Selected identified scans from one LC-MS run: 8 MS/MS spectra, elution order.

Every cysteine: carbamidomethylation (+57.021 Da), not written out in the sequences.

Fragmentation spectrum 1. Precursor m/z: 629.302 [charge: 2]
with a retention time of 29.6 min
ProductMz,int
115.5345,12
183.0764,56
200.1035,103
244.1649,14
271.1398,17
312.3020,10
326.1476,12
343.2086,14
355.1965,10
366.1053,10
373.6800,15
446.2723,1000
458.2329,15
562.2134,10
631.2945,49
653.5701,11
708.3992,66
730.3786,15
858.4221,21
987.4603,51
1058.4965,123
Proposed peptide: AQAEEDLQEPK (0.90)
Monoisotopic mass: 1256.5885 Da; Explained intensity: 24%; Backbone bonds with an ion: 4 of 10; Protein: A-kinase anchor protein 12 (Akap12, Q5QD51); Position in protein: 1671-1681
Ions assigned: 1058.4965 y9+, 200.1035 b2+, 183.0764 b2-NH3+, 987.4603 y8+, 858.4221 y7+, 271.1398 b3+, 244.1649 y2+, 355.1965 y3-H2O+

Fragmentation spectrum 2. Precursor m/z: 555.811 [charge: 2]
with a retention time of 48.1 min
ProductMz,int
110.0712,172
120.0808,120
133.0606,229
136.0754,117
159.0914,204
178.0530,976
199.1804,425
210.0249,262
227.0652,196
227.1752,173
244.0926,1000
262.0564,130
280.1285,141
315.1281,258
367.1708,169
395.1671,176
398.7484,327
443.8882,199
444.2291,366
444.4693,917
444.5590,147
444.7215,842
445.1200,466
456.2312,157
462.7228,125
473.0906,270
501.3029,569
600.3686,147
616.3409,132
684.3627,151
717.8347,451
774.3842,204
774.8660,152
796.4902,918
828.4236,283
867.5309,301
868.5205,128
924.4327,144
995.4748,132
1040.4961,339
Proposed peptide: DQAPVVPGSLK (0.90)
Monoisotopic mass: 1109.6081 Da; Explained intensity: 29%; Backbone bonds with an ion: 4 of 10; Protein: Microtubule-associated protein 6 (Map6, Q63560); Position in protein: 668-678
Ions assigned: 244.0926 b2+, 796.4902 y8+, 501.3029 y5+, 398.7484 y8++, 867.5309 y9+, 315.1281 b3+, 227.0652 b2-NH3+, 600.3686 y6+

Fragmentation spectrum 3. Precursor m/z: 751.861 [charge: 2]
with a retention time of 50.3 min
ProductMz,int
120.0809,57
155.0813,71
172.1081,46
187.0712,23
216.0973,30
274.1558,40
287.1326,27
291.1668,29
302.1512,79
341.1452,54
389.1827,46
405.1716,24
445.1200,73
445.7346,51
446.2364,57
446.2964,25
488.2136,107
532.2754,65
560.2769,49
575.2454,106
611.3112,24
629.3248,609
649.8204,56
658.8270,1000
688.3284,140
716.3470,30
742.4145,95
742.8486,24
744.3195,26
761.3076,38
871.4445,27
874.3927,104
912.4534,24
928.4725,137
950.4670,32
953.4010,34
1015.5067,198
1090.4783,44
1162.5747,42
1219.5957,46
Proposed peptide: ADPGFSGELPPGSSGK (0.99)
Monoisotopic mass: 1501.7049 Da; Explained intensity: 81%; Backbone bonds with an ion: 11 of 15; Protein: G protein-regulated inducer of neurite outgrowth 1 (Gprin1, A0A8I6AJM0); Position in protein: 233-248
Ions assigned: 658.8270 y14++, 629.3248 y7+, 1015.5067 y11+, 928.4725 y10+, 488.2136 b5+, 575.2454 b6+, 874.3927 b9+, 742.4145 y8+, 302.1512 int PGF, 155.0813 int PG, 532.2754 y6+, 120.0809 imm F, 649.8204 y14-H2O++, 341.1452 b4+, 1219.5957 y13+, 389.1827 int PGFS, 1162.5747 y12+, 761.3076 b8+, 716.3470 y15++, 291.1668 y3+, 871.4445 y9+, 742.8486 p-H2O++, 611.3112 y7-H2O+, 187.0712 b2+

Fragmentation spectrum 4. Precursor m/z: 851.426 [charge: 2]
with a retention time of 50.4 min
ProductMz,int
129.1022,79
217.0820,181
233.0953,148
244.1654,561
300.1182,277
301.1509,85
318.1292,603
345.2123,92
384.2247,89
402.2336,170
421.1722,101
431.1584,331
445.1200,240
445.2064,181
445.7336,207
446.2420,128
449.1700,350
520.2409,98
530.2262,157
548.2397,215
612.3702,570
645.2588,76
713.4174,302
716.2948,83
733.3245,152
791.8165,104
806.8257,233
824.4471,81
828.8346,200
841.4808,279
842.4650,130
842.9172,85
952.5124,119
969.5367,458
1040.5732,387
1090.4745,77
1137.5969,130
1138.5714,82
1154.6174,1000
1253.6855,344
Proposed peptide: SETMVNAQQTPLGTPK (0.99)
Monoisotopic mass: 1700.8403 Da; Explained intensity: 83%; Backbone bonds with an ion: 12 of 15; Protein: Paralemmin-1 (Palm, Q920Q0); Position in protein: 132-147
Ions assigned: 1154.6174 y11+, 318.1292 b3+, 612.3702 y6+, 244.1654 y2+, 969.5367 y9+, 1040.5732 y10+, 449.1700 b4+, 1253.6855 y12+, 431.1584 b4-H2O+, 713.4174 y7+, 841.4808 y8+, 300.1182 b3-H2O+, 548.2397 b5+, 217.0820 b2+, 402.2336 y4+, 530.2262 b5-H2O+, 733.3245 b7+, 233.0953 int TM, 1137.5969 y11-NH3+, 952.5124 y9-NH3+, 421.1722 a4+, 520.2409 a5+, 345.2123 y3+, 384.2247 y4-H2O+, 842.9172 p-NH3++, 716.2948 b7-NH3+, 824.4471 y8-NH3+, 129.1022 y1-H2O+, 1090.4745 b10+, 645.2588 b6-NH3+

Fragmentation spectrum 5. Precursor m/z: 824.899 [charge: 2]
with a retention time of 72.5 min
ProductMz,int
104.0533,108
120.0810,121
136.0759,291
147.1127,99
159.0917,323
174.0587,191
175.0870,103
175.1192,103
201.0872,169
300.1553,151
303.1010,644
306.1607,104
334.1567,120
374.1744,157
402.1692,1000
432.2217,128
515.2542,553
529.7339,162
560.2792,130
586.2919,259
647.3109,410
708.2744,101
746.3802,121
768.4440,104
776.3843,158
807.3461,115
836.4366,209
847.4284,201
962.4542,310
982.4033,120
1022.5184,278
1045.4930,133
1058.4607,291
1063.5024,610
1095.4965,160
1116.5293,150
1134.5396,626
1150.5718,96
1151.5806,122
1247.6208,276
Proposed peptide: [Acetyl]-MEVLATDTVSQQER (0.99)
Monoisotopic mass: 1647.7774 Da; Explained intensity: 64%; Backbone bonds with an ion: 12 of 13; Protein: Paralemmin-1 (Palm, Q920Q0); Position in protein: 1-14
Ions assigned: 402.1692 b3+, 303.1010 b2+, 1134.5396 y10+, 1063.5024 y9+, 515.2542 b4+, 647.3109 y5+, 962.4542 y8+, 1247.6208 y11+, 586.2919 b5+, 847.4284 y7+, 174.0587 b1+, 374.1744 a3+, 1116.5293 y10-H2O+, 1045.4930 y9-H2O+, 560.2792 y4+, 432.2217 y3+, 746.3802 y6+, 104.0533 imm M, 175.1192 y1+

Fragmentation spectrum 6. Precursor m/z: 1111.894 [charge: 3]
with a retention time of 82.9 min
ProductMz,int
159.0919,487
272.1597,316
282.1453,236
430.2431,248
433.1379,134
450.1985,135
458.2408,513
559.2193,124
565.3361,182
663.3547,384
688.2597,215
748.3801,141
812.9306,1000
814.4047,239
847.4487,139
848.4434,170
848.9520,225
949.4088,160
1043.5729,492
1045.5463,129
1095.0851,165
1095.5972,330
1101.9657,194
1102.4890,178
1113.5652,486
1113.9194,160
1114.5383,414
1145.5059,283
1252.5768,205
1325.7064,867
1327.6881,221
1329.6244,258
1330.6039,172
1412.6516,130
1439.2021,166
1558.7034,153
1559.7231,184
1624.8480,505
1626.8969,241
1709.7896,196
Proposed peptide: SALWPMQSDEPPLSVAPTTPNAPVVTGEQVSK (0.90)
Monoisotopic mass: 3332.6599 Da; Explained intensity: 62%; Backbone bonds with an ion: 10 of 31
Ions assigned: 812.9306 y16++, 1325.7064 y13+, 458.2408 b4+, 1624.8480 y16+, 1043.5729 y10+, 159.0919 imm W, 663.3547 y13++, 272.1597 b3+, 1145.5059 b10+, 430.2431 a4+, 814.4047 b7+, 848.9520 y17++ isotope, 688.2597 int PMQSDE, 1709.7896 b16+, 565.3361 int PPLSVA, 848.4434 y17++, 1095.0851 y22++, 748.3801 y7+, 847.4487 y8+, 559.2193 int PMQSD

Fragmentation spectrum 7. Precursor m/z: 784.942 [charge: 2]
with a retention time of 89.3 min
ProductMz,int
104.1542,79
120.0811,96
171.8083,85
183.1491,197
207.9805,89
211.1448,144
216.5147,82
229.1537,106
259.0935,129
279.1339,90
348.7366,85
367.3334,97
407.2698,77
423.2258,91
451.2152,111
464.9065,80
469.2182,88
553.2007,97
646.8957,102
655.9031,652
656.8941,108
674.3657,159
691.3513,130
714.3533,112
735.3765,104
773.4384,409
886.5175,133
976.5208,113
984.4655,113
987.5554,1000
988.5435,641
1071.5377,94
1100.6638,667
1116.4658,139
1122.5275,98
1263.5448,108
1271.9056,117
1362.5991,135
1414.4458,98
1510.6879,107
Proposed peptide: EEPILTLVDEAIVK (0.90)
Monoisotopic mass: 1567.8709 Da; Explained intensity: 53%; Backbone bonds with an ion: 6 of 13; Protein: Protein kinase C epsilon type (Prkce, P09216); Position in protein: 705-718
Ions assigned: 987.5554 y9+, 1100.6638 y10+, 655.9031 y12++, 773.4384 y7+, 183.1491 int PI-CO, 674.3657 y6+, 211.1448 int PI, 886.5175 y8+, 259.0935 b2+, 451.2152 b4-H2O+, 229.1537 y2-NH3+, 646.8957 y12-H2O++

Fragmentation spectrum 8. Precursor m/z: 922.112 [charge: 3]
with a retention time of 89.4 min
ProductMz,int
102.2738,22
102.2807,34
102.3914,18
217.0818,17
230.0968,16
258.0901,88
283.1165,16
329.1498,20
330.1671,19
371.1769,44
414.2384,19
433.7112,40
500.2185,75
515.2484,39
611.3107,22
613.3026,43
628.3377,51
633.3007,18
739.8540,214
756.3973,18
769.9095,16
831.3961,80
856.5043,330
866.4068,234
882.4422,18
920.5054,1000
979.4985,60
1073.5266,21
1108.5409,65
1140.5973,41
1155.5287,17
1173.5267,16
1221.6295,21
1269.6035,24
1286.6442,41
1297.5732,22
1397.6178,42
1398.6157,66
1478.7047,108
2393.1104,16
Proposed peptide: SEIANIQSGADSLPCLELPCDLSFK (0.90)
Monoisotopic mass: 2763.3095 Da; Explained intensity: 41%; Backbone bonds with an ion: 11 of 24; Protein: Reticulon-4 (Rtn4, Q9JK11); Position in protein: 871-895
Ions assigned: 866.4068 y7+, 739.8540 y12++, 1478.7047 y12+, 831.3961 y14-NH3++, 500.2185 int PCLE, 1108.5409 y9+, 979.4985 y8+, 628.3377 b6+, 371.1769 int LPC, 613.3026 int PCLEL, 1286.6442 b13+, 433.7112 y7++, 515.2484 b5+, 1269.6035 b13-NH3+, 611.3107 y10++, 1221.6295 y10+, 330.1671 b3+, 756.3973 b7+, 882.4422 b9-H2O+, 1155.5287 b12-H2O+, 217.0818 b2+, 1173.5267 b12+

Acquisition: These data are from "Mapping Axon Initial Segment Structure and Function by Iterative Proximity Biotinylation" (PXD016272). Sample: Rattus norvegicus. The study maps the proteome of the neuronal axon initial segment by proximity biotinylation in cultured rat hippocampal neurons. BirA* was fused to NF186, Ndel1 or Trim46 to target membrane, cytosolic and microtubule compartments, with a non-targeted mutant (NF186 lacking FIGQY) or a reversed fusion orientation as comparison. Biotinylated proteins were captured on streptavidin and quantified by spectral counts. The sample: strain: Sprague-Dawley; material: primary hippocampal neurons; extract: streptavidin pull-down of biotinylated proteins. enzyme=trypsin. Ions fragmented via HCD.